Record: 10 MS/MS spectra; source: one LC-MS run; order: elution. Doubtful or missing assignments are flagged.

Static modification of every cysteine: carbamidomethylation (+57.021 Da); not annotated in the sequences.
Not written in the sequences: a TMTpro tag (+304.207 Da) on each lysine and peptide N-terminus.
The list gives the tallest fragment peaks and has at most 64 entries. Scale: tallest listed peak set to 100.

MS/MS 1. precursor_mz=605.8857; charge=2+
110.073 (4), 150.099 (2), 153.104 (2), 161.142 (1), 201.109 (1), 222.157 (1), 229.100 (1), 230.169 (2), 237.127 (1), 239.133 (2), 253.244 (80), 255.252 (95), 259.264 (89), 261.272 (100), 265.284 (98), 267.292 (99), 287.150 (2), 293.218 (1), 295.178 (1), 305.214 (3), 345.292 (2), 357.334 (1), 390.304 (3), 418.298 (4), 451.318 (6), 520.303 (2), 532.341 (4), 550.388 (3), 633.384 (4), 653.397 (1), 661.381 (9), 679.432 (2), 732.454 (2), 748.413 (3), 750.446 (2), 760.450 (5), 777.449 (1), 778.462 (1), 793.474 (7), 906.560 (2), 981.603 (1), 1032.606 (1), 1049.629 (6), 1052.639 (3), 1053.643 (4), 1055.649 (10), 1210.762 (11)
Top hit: not identified

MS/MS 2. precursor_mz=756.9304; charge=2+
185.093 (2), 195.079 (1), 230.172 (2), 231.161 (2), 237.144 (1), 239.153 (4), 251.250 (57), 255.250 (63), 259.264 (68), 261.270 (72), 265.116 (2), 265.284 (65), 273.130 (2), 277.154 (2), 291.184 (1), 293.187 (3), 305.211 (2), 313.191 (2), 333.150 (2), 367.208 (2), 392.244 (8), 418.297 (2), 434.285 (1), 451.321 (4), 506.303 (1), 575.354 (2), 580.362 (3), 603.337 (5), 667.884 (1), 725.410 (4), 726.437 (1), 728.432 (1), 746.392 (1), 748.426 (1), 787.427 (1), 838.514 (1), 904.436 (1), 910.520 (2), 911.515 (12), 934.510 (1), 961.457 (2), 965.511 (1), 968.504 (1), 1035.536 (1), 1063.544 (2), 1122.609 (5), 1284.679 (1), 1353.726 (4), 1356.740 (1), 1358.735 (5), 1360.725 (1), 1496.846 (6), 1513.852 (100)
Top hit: SREEQQK (less likely)
Peak identities:
185.093 2 unknown
195.079 1 unknown
230.172 2 unknown
231.161 2 unknown
237.144 1 unknown
239.153 4 unknown
251.250 57 unknown
255.250 63 unknown
259.264 68 unknown
261.270 72 unknown
265.116 2 unknown
265.284 65 unknown
273.130 2 unknown
277.154 2 unknown
291.184 1 unknown
293.187 3 unknown
305.211 2 unknown
313.191 2 unknown
333.150 2 unknown
367.208 2 unknown
392.244 8 b1
418.297 2 unknown
434.285 1 y1-NH3
451.321 4 y1
506.303 1 unknown
575.354 2 unknown
580.362 3 unknown
603.337 5 unknown
667.884 1 unknown
725.410 4 unknown
726.437 1 unknown
728.432 1 unknown
746.392 1 unknown
748.426 1 parent-NH3^2+
787.427 1 unknown
838.514 1 unknown
904.436 1 unknown
910.520 2 unknown
911.515 12 unknown
934.510 1 b5
961.457 2 unknown
965.511 1 y5
968.504 1 unknown
1035.536 1 unknown
1063.544 2 unknown
1122.609 5 unknown
1284.679 1 unknown
1353.726 4 unknown
1356.740 1 unknown
1358.735 5 unknown
1360.725 1 unknown
1496.846 6 unknown
1513.852 100 unknown

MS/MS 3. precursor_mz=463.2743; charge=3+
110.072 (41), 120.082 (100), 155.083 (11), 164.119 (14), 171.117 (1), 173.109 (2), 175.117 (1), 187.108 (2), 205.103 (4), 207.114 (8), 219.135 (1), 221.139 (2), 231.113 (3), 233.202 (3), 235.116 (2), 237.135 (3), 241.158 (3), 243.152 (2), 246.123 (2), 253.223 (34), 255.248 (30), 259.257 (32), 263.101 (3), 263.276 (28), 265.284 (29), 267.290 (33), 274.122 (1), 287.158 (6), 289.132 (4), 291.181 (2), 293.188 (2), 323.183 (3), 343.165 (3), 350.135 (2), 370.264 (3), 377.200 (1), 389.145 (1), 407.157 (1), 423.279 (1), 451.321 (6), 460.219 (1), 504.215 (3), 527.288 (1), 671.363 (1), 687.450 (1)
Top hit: unknown

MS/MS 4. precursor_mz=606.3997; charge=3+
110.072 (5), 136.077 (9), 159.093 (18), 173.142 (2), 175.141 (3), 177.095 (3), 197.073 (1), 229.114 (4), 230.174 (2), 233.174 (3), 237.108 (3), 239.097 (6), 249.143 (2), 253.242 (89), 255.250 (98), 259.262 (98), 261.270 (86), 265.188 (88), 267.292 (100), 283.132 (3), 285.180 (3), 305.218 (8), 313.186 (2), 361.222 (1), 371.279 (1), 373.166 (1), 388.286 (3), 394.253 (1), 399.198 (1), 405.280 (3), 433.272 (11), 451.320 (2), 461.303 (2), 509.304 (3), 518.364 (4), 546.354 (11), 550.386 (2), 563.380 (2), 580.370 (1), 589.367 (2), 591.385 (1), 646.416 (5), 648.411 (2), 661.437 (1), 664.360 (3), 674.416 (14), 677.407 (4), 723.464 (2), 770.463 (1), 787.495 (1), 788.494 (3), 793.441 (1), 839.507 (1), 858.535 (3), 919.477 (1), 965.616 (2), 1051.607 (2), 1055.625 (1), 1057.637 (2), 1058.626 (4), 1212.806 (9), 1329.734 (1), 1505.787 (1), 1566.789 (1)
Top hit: QLLQKFK (about even)
Peak identities:
110.072 5 unknown
136.077 9 unknown
159.093 18 unknown
173.142 2 unknown
175.141 3 unknown
177.095 3 unknown
197.073 1 unknown
229.114 4 unknown
230.174 2 unknown
233.174 3 unknown
237.108 3 unknown
239.097 6 unknown
249.143 2 unknown
253.242 89 unknown
255.250 98 unknown
259.262 98 unknown
261.270 86 unknown
265.188 88 unknown
267.292 100 unknown
283.132 3 unknown
285.180 3 unknown
305.218 8 unknown
313.186 2 unknown
361.222 1 unknown
371.279 1 unknown
373.166 1 unknown
388.286 3 unknown
394.253 1 unknown
399.198 1 unknown
405.280 3 a1
433.272 11 b1
451.320 2 y1
461.303 2 unknown
509.304 3 unknown
518.364 4 a2
546.354 11 b2
550.386 2 unknown
563.380 2 unknown
580.370 1 unknown
589.367 2 unknown
591.385 1 unknown
646.416 5 unknown
648.411 2 unknown
661.437 1 unknown
664.360 3 unknown
674.416 14 unknown
677.407 4 unknown
723.464 2 unknown
770.463 1 b4-NH3
787.495 1 b4
788.494 3 unknown
793.441 1 unknown
839.507 1 unknown
858.535 3 unknown
919.477 1 unknown
965.616 2 unknown
1051.607 2 unknown
1055.625 1 unknown
1057.637 2 unknown
1058.626 4 unknown
1212.806 9 unknown
1329.734 1 unknown
1505.787 1 unknown
1566.789 1 unknown

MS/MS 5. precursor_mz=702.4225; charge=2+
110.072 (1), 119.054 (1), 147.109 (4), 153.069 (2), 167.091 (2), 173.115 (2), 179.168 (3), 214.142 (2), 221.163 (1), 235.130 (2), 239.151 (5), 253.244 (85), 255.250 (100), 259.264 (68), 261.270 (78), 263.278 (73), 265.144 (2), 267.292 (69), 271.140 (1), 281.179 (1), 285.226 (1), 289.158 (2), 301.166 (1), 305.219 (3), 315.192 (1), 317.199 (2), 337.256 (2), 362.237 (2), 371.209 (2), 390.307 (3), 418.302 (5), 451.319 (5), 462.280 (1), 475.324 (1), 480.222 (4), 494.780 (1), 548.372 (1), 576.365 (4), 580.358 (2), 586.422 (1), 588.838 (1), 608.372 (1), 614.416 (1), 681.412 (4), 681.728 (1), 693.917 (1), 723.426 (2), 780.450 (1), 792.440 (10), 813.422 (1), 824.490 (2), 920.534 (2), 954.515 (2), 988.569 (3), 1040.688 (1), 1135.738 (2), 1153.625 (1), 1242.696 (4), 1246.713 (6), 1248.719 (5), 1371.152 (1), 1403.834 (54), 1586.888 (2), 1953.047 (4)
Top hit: unknown

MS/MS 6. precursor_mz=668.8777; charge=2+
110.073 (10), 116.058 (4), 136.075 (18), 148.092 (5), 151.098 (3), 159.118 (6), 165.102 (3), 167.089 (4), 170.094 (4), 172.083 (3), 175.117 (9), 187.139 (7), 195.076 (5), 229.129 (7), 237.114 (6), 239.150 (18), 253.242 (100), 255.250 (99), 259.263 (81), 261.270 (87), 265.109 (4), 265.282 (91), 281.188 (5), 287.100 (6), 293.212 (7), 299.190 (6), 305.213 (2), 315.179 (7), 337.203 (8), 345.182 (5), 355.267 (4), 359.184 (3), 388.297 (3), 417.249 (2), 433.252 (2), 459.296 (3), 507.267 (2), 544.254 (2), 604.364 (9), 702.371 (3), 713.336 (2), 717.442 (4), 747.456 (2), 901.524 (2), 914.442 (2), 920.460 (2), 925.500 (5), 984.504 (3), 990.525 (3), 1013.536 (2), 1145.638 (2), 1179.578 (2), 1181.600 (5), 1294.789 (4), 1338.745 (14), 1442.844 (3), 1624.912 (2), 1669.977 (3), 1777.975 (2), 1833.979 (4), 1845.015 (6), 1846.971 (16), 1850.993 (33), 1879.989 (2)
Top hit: unidentified

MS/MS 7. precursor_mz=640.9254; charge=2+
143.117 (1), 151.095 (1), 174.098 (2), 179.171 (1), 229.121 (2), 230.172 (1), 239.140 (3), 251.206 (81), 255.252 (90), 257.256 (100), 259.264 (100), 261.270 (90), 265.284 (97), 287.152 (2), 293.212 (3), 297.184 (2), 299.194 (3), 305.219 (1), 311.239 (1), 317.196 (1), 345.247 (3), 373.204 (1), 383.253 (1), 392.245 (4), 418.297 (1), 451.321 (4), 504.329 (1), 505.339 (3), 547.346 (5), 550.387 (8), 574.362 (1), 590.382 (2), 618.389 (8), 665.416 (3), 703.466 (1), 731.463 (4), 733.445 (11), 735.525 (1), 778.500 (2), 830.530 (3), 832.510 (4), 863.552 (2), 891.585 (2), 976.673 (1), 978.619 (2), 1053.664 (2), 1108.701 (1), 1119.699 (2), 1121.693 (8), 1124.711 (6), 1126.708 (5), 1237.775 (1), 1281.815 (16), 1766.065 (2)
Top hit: no reliable match

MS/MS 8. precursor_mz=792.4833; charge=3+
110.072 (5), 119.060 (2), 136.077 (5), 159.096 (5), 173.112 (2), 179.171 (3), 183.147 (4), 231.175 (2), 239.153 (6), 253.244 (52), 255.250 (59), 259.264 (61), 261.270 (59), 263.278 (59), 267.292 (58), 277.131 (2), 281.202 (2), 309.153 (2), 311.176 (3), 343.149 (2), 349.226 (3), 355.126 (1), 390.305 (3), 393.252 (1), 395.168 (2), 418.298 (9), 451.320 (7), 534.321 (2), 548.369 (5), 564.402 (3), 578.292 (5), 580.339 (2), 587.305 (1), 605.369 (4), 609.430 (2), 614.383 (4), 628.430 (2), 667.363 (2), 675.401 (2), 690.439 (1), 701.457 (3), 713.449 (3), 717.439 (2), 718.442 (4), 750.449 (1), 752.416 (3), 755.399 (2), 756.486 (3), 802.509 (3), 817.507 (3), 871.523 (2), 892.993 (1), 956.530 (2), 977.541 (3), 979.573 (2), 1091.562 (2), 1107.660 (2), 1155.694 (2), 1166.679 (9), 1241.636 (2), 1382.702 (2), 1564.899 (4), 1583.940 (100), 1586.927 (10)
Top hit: no reliable match

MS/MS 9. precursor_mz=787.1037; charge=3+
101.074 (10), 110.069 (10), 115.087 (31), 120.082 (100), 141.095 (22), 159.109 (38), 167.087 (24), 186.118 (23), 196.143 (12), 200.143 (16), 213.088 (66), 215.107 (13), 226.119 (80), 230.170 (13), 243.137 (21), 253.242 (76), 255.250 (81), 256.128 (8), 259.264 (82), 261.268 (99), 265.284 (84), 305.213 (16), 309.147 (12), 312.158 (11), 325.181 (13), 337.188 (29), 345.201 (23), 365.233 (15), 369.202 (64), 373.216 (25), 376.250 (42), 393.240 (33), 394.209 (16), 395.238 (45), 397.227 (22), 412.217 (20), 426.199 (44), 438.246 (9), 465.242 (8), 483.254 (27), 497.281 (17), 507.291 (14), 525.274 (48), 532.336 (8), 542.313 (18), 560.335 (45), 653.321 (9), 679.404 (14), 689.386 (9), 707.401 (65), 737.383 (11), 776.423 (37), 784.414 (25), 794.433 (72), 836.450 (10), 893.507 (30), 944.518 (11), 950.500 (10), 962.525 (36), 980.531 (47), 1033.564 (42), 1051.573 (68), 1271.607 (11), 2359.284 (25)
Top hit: unknown

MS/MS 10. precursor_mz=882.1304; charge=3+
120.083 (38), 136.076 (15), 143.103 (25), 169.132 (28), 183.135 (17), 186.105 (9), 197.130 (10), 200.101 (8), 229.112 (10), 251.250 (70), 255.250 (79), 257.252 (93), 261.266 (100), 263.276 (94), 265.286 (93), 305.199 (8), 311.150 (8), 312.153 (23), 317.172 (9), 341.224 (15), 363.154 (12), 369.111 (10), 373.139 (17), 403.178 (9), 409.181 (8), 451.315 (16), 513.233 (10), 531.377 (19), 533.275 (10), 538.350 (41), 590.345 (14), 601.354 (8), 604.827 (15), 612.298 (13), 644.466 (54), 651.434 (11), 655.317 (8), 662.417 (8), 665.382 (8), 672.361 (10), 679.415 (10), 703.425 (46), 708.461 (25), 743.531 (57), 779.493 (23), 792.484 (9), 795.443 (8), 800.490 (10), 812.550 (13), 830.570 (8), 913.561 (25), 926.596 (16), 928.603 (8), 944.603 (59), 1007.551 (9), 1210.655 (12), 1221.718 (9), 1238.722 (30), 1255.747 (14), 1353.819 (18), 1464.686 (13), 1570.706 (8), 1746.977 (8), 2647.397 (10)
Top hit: unidentified

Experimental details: Taxon: Cricetulus griseus. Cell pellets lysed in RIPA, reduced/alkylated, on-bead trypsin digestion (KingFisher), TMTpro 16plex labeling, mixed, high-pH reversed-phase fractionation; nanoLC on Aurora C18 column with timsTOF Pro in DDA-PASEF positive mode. Experimental condition: run type: fraction series; strain: CHO-K1 GS; material: cells; extract: tryptic peptides, high pH reversed-phase fraction; fraction: fraction 3. The peptides result from digestion with trypsin. Which instrument? timsTOF Pro.